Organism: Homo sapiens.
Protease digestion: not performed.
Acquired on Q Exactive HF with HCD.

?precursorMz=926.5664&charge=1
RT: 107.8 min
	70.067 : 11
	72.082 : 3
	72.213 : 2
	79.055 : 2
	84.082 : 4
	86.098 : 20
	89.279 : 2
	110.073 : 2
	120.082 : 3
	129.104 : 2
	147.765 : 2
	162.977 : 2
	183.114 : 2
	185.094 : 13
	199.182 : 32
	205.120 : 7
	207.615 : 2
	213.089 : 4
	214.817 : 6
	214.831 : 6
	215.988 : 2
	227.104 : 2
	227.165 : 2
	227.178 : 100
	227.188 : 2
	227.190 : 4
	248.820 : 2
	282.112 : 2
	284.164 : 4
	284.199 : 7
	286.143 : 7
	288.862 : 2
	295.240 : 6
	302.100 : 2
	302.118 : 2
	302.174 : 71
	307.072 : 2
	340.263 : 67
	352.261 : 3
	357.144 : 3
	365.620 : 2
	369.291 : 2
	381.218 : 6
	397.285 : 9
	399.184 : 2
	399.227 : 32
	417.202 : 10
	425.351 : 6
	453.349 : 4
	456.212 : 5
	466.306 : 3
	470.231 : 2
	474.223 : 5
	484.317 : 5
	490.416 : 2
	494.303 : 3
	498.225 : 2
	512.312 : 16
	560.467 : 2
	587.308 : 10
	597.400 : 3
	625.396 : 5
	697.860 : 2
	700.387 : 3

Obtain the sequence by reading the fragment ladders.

The precursor at m/z 926.5664 with charge 1+ has a neutral mass of 925.559 Da.

The y-ion series, read from the C-terminus, with a start of 19.018 (water plus a proton):
y2 205.120: +186.102 = a gap that may be S + V (this step gives no order)
y3 302.174: +97.054 = P
y4 417.202: +115.028 = D
y5 474.223: +57.021 = G
y6 587.308: +113.085 = L/I
y7 700.387: +113.079 = L/I
Remaining mass between the last y ion and MH+: 226.18 = tentatively L/I + L/I

b ions: N-terminus first, starting mass one proton (1.007):
b2 227.178: +226.171 = tentatively L/I + L/I
b3 340.263: +113.085 = L/I
b4 453.349: +113.086 = L/I
b6 625.396: +172.047 = a gap that may be D + G (this step gives no order)
Going from the last b ion to the whole peptide (MH+ minus water): 283.16 = residues not identified by this step

Putting the steps together: (226.171 Da)LLGDP(186.102 Da). This is not a full sequence. L = Leu or Ile.

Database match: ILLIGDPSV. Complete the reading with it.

- IL: calculated 226.168, observed 226.171
- SV: calculated 186.100, observed 186.102
Peptide mass: 925.548 Da (calculated).

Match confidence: 99%
Ions assigned: 70.067 Imm-P, 72.082 Imm-V, 86.098 Imm-L/I, 185.094 int(PS), 199.182 a2, 205.120 y2, 213.089 int(DP), 227.178 b2, 284.164 y3-H2O, 284.199 int(LIG), 286.143 int(IGD), 302.174 y3, 340.263 b3, 357.144 int(GDPS), 397.285 int(LLIG), 399.227 int(LIGD), 417.202 y4, 425.351 a4, 453.349 b4, 456.212 y5-H2O, 474.223 y5, 587.308 y6, 597.400 a6, 625.396 b6, 700.387 y7